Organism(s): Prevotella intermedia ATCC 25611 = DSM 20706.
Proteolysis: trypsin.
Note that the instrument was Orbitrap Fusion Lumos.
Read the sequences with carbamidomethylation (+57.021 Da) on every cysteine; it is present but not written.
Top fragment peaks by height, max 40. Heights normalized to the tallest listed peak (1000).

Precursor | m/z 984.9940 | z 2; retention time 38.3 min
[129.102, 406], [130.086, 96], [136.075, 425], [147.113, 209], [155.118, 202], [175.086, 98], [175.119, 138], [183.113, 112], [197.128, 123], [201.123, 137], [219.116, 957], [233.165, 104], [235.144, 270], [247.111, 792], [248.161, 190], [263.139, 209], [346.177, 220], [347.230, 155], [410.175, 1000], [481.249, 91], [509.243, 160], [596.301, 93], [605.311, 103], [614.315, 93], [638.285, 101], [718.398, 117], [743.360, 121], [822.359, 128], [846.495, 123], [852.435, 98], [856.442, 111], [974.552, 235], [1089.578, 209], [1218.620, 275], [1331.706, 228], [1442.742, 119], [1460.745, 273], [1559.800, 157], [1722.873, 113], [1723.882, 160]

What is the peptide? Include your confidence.
1. M[Oxidation]VYVELEDGAKLEEVTK | 0.99

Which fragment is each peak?
129.102  y1-H2O
130.086  y1-NH3
136.075  Imm-Y
147.113  y1
183.113  b2-CH4SO
201.123  internal-VT
219.116  a2
235.144  internal-VY-CO
247.111  b2
248.161  y2
263.139  internal-VY
346.177  b3-CH4SO
347.230  y3
410.175  b3
481.249  a4
509.243  b4
605.311  y5
638.285  b5
718.398  y6
846.495  y7
974.552  y9
1089.578  y10
1218.620  y11
1331.706  y12
1442.742  y13-H2O
1460.745  y13
1722.873  y15
1723.882  y15 isotope

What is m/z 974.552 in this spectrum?
Ion: y9. m/z: 974.552. Corresponds to the last 9 residues (GAKLEEVTK), charge 1+.

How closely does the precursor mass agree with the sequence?
Error in ppm: -1.4 (calculated m/z 984.9954).

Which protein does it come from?
Meso-diaminopimelate D-dehydrogenase (CLI71_10825, A0A0S3UJ72), residues 182 to 198; the same sequence is also encoded elsewhere (other genes: 5).

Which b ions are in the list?
b2, b3, b4 and b5.